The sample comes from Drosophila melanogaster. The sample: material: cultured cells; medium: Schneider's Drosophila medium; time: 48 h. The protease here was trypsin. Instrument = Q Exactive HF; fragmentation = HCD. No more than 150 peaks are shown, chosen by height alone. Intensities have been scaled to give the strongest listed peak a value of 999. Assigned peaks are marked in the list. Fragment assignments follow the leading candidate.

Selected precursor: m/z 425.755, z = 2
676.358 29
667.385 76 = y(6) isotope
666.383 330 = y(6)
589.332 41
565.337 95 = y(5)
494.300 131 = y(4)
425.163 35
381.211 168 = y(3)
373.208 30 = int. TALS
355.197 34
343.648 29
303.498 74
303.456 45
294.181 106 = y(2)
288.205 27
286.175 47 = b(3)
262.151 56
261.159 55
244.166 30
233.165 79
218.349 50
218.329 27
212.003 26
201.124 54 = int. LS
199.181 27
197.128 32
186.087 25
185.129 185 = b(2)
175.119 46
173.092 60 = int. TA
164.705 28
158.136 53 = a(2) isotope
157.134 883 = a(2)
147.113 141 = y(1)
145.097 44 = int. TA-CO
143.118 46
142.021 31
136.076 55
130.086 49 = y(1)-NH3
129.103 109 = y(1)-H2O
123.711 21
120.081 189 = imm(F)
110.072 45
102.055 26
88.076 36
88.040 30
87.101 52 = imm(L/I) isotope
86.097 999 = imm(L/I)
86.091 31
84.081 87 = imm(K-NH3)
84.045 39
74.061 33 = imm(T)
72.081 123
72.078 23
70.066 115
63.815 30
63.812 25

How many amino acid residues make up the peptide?
It contains 8 residues.

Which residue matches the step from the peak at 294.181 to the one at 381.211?
The interval measures 87.030 and matches serine (S), residue mass 87.032.

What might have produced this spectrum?
AITALSFK
ID confidence: near certain

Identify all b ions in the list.
b2 and b3.

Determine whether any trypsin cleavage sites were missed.
No, none.

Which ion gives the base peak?
The signal at m/z 86.097 is annotated imm(L/I): the immonium ion of leucine or isoleucine.